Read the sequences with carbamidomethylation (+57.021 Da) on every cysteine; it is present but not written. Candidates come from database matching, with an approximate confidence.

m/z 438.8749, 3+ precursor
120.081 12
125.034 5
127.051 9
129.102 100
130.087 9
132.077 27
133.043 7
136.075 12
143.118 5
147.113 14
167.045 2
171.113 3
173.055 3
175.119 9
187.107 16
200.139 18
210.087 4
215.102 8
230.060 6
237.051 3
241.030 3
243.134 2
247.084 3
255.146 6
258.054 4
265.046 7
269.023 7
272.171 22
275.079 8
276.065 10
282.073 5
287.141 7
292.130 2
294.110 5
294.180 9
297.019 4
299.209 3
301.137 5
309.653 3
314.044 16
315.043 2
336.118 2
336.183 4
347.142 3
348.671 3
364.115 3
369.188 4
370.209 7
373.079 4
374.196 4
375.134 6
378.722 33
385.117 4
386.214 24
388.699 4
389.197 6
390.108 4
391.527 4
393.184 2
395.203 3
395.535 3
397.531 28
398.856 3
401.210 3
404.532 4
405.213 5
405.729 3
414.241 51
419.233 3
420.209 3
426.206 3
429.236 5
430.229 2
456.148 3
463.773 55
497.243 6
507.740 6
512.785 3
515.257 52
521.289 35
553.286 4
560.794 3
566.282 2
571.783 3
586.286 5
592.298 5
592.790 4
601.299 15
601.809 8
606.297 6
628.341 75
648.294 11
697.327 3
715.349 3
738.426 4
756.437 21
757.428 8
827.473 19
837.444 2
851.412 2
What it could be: {"GDKYHQYEFK": "90%"}
Mods: none
Formula: C61H83N15O18
Calculated monoisotopic mass: 1313.6041 Da
Mass error: -0.9 ppm
Intensity explained: 20%
Cleavages seen: 7 of 9
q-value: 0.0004
Protein match: Vitronectin b (vtnb, A0A8C4D8N5)
Observed mass: 1313.603 Da
Residues whose order the peaks leave open: G1-D2, Y7-E8
Peaks accounted for: 120.081 [imm. F] | 129.102 [y1-H2O] | 130.087 [y1-NH3] | 136.075 [imm. Y] | 147.113 [y1] | 173.055 [b2] | 292.130 [b5-H2O²⁺] | 294.180 [y2] | 301.137 [b5²⁺] | 348.671 [y5-H2O²⁺] | 405.213 [y3-H2O] | 426.206 [y6²⁺] | 507.740 [y7²⁺] | 571.783 [y8²⁺] | 586.286 [y4] | 697.327 [y5-NH3] | 851.412 [y6]
Likely also present: NCDVAKIENPR (3+), giving 175.119 [y1] | 272.171 [y2] | 275.079 [b2] | 386.214 [y3] | 390.108 [b3] | 515.257 [y4] | 628.341 [y5] | 756.437 [y6] | 827.473 [y7]

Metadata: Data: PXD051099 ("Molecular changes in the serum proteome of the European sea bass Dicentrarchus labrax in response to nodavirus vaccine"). The sample derives from Dicentrarchus labrax. Sample conditions: material: blood serum. Digest: trypsin. Analysis was carried out on Orbitrap Exploris 480.